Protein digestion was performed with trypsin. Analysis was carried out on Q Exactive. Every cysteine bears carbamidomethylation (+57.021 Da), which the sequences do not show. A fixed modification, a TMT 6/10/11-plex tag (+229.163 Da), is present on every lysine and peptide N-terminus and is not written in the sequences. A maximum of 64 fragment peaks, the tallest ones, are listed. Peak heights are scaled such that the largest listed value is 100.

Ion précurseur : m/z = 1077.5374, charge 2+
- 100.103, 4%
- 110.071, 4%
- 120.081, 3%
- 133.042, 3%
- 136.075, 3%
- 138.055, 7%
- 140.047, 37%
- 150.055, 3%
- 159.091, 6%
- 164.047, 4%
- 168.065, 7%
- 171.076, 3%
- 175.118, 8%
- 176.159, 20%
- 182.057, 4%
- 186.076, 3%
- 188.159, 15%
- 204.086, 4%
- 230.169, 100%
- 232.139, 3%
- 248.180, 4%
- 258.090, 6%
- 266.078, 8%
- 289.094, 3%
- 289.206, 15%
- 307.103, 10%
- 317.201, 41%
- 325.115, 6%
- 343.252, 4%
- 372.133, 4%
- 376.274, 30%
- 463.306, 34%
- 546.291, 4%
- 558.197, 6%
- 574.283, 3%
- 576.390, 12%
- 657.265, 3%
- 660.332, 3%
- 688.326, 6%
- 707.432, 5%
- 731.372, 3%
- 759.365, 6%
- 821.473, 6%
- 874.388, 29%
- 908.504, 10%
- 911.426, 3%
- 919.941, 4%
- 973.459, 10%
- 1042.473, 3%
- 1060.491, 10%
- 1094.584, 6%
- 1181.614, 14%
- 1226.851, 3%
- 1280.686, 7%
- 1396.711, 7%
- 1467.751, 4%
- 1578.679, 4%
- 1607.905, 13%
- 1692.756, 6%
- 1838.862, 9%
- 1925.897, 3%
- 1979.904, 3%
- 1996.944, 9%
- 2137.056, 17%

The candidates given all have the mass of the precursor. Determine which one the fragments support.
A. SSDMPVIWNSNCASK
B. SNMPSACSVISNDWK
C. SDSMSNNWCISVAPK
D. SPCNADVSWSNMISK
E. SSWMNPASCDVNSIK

Result: D, SPCNADVSWSNMISK.

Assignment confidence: high, 99%
Peaks accounted for: 133.04 [imm C(cam)], 159.09 [imm W], 230.17 [cleaved tag], 258.09 [internal PC], 289.21 [a1], 317.20 [b1], 372.13 [internal PCN], 376.27 [y1], 463.31 [y2], 546.29 [a3], 558.20 [internal PCNAD], 574.28 [b3], 576.39 [y3], 657.27 [internal PCNADV], 660.33 [a4], 688.33 [b4], 707.43 [y4], 731.37 [a5], 759.37 [b5], 821.47 [y5], 874.39 [b6], 908.50 [y6], 973.46 [b7], 1042.47 [b8-H2O], 1060.49 [b8], 1094.58 [y7], 1181.61 [y8], 1280.69 [y9], 1578.68 [b12]